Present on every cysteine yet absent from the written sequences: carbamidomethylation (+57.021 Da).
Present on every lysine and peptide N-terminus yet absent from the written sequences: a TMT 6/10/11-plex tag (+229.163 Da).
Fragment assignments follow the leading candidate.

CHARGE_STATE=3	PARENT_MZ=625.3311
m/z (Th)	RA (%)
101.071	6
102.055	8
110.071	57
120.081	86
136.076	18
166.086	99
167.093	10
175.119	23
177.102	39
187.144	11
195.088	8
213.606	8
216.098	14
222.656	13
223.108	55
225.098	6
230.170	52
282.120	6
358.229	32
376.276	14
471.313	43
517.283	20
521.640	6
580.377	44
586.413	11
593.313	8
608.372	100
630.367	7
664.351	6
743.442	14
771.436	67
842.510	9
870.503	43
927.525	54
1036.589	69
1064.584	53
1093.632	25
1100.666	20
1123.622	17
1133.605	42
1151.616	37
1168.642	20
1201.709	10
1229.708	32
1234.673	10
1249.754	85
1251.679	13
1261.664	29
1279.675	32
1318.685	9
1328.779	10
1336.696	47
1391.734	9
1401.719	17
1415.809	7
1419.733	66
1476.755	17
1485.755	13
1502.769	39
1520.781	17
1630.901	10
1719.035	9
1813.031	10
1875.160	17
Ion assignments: imm(Q) at 101.071, imm(H) at 110.071, imm(F) at 120.081, imm(Y) at 136.076, y1 at 166.086, int. GH-CO at 167.093, int. GH at 195.088, int. SQ at 216.098, y2 at 223.108, int. HS at 225.098, cleaved tag at 230.170, int. GHS at 282.120, b1 at 358.229, b2 at 471.313, a3 at 580.377, b3 at 608.372, a4 at 743.442, b4 at 771.436, a5 at 842.510, b5 at 870.503, b6 at 927.525, a7 at 1036.589, b7 at 1064.584, a8 at 1123.622, b8-H2O at 1133.605, b8 at 1151.616, a9 at 1251.679, b9-H2O at 1261.664, b9 at 1279.675, b10-H2O at 1318.685, b10 at 1336.696, b11-H2O at 1419.733, b12-H2O at 1520.781
Call: QLHYVGHSQGTTIGF
Assignment confidence: 99%
Modifications: only the fixed ones
Formula: C82[13C]4H129N22[15N]O24
Theoretical neutral mass: 1872.9685 Da
Precursor mass error: +1.6 ppm
From protein: Gastric triacylglycerol lipase (LIPF, P07098)
Taxon: Homo sapiens

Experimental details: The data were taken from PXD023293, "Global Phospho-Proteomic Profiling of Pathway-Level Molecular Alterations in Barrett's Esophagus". Organism(s): Homo sapiens. Experimental condition: material: esophageal biopsy; multiplexed: Barrett's esophagus, paired adjacent normal and non-Barrett's control biopsies. The peptides come from proteins digested with trypsin. The instrument used was Q Exactive HF-X. Peaks come from MaxQuant's processed lists, in which most multiply charged fragments are given as 1+.